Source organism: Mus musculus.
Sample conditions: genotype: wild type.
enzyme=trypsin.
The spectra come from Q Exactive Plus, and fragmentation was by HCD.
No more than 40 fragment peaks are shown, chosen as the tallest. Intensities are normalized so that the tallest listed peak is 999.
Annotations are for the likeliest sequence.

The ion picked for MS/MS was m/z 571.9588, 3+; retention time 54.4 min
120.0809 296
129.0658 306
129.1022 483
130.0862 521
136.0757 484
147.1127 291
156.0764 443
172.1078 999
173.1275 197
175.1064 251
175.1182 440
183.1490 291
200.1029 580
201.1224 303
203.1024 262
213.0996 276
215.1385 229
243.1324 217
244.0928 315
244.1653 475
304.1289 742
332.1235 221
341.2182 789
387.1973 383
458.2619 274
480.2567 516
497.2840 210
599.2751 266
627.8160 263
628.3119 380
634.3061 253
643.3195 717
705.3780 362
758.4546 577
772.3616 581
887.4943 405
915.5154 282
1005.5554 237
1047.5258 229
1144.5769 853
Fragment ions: y1 +K 147.11; y2 +P 244.17; y7 758.45; y8 +E 887.49; y9 +C[Carbamidomethyl] 1047.53; y10 +P 1144.58; b1 +[Carbamidomethyl]-A 129.07; b2 +A 200.10; y1-H2O 129.10; y1-NH3 130.09; y11-H2O²⁺ 627.82; y11-NH3²⁺ 628.31; a2 172.11
Plausible peptides:
1. [Carbamidomethyl]-AALEQPC[Carbamidomethyl]EGSLTRPK (strong, 85%)
Mods: carbamidomethylation on the N-terminus and carbamidomethylation on C7 | Formula: C71H120N22O25S | Calculated mass: 1712.8516 Da | Precursor mass error: +1.7 ppm | Cleavages seen: 8 of 14 | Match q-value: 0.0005 | From protein: Complexin-2 (Cplx2, P84086) | Location: 84-98 | Organism: Mus musculus | Neutral mass: 1712.855 Da | Stretches of unproven order: L3-Q5, G9-R13